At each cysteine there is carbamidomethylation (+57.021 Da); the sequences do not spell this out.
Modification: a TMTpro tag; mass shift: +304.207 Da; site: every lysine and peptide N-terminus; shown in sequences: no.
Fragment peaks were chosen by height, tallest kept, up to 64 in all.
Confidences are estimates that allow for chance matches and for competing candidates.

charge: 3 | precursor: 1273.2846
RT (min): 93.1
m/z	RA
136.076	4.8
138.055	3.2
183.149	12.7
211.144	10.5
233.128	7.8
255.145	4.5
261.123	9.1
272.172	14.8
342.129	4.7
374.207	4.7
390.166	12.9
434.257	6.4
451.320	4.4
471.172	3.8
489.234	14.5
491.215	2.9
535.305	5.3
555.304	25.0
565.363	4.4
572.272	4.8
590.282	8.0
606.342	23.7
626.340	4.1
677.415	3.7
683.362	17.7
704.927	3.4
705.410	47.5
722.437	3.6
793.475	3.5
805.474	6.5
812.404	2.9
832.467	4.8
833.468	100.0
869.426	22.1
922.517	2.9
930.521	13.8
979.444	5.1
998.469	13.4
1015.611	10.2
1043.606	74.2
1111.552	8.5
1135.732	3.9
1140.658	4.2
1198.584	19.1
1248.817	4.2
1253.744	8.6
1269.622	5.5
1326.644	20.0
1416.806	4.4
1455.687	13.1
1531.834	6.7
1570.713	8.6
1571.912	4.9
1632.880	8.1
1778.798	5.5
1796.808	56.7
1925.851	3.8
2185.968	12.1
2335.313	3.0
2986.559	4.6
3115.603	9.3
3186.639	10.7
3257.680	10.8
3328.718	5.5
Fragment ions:
272.172	y2 +PR
555.304	y4 +PW
626.340	y5 +A
683.362	y6 +G
812.404	y7 +E
869.426	y8 +G
998.469	y9 +E
1111.552	y10 +L
1198.584	y11 +S
1269.622	y12 +A
1326.644	y13 +G
1455.687	y14 +E
1570.713	y15 +D
1796.808	y17 +PE
1925.851	y18 +E
2185.968	y20 +PY
434.257	b1 +E
535.305	b2 +T
606.342	b3 +A
705.410	b4 +V
833.468	b5 +Q
930.521	b6 +P
1043.606	b7 +L
1140.658	b8 +P
1253.744	b9 +L
1416.806	b10 +Y
1531.834	b11 +D
1632.880	b12 +T
255.145	y2-NH3
1778.798	y17-H2O
677.415	a4
805.474	a5
1015.611	a7
183.149	internal PL-CO
211.144	internal PL
233.128	internal PY-CO
261.123	internal PY
342.129	internal PED
374.207	internal PLY
390.166	internal PYE
471.172	internal EPED
489.234	internal PLYD
491.215	internal TPYE
590.282	internal PLYDT
136.076	imm. Y
Putative peptide: ETAVQPLPLYDTPYEPEDEGASLEGEGAPWPR (prob. 99%)
Modified residues: only the fixed ones
Formula: C165[13C]7H254N38[15N]2O58
Theoretical neutral mass: 3816.8331 Da
Error: -0.3 ppm
Intensity explained: 87%
Backbone bonds with an ion: 27 of 31

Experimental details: The sample under study is from Rattus norvegicus. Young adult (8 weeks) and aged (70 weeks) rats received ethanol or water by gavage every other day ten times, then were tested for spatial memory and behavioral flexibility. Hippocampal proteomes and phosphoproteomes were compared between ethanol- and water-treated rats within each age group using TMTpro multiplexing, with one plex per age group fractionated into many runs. Recorded for this sample: material: hippocampus; time: aged (70 weeks old at start); tmt mix: ethanol gavage and water gavage rats; fraction: 11. The digest was prepared with trypsin. The instrument in this experiment was Q Exactive HF.